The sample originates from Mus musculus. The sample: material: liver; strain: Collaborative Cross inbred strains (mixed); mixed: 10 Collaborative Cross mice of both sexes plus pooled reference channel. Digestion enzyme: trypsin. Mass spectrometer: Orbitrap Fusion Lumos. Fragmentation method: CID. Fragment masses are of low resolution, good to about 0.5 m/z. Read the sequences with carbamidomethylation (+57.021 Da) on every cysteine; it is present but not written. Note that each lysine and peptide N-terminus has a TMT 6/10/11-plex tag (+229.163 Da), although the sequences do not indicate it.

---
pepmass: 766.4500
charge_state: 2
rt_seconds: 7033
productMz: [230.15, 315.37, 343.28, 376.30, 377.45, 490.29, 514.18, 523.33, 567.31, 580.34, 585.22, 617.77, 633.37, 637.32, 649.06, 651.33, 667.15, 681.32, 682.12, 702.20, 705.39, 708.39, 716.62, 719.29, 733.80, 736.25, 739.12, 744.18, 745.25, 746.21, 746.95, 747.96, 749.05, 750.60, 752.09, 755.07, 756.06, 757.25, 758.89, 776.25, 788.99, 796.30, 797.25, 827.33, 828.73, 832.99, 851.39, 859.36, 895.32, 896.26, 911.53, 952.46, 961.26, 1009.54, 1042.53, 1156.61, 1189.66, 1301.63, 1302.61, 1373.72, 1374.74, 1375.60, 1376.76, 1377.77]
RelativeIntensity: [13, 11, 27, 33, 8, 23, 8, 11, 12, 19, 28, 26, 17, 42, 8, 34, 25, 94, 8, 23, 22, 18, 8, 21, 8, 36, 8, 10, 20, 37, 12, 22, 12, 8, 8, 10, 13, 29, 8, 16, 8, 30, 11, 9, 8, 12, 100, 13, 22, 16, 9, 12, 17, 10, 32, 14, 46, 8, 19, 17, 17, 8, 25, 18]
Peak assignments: 376.30 y1 +K | 523.33 y2 +F | 580.34 y3 +G | 681.32 y4 +T | 796.30 y5 +D | 895.32 y6 +V | 1042.53 y7 +F | 1189.66 y8 +F | 343.28 b1 +L | 490.29 b2 +F | 637.32 b3 +F | 736.25 b4 +V | 851.39 b5 +D | 952.46 b6 +T | 1009.54 b7 +G | 1156.61 b8 +F | 315.37 a1 | 757.25 prec-H2O++ | 377.45 y1 13C | 682.12 y4 13C | 797.25 y5 13C | 896.26 y6 13C
ID: LFFVDTGFK (secure)
Precursor error: +0.2 ppm; Source protein: Ribosome biogenesis protein NOP53 (Nop53, Q8BK35); Organism: Mus musculus; Order not fixed by the main ion series: none